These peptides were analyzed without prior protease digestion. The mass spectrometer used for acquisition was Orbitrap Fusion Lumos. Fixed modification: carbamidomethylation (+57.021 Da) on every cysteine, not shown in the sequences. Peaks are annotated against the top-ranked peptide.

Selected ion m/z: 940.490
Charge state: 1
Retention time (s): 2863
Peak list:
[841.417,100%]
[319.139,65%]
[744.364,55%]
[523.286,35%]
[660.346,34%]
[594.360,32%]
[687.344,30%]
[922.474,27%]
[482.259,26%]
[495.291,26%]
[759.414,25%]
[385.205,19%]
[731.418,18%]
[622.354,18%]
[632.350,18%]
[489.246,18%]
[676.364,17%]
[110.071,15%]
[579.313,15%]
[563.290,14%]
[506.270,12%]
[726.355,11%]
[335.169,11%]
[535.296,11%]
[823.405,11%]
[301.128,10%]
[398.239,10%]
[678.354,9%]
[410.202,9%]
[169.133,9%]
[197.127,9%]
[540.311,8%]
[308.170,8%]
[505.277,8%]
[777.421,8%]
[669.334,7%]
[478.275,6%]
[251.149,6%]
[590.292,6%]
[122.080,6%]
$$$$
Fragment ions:
mz,ion
319.139,y2+ +HY
489.246,y4+ +GL
590.292,y5+ +T
687.344,y6+ +P
744.364,y7+ +G
841.417,y8+ +P
197.127,b2+ +VP
622.354,b7+
759.414,b8+ +H
301.128,y2-H2O+
669.334,y6-H2O+
726.355,y7-H2O+
823.405,y8-H2O+
169.133,a2+
594.360,a7+
731.418,a8+
922.474,precursor-H2O+
251.149,LH internal
308.170,GLH internal
410.202,PGPTG internal
506.270,PTGLH internal
523.286,PGPTGL internal
110.071,H immonium
Call: VPGPTGLHY (prob. 0.99)
Modifications: none
Formula: C44H65N11O12
Calculated mass: 939.4814 Da
Backbone bonds with an ion: 7 of 8
Source protein: Zinc finger MIZ domain-containing protein 2 (ZMIZ2, Q8NF64)
Residues: 322-330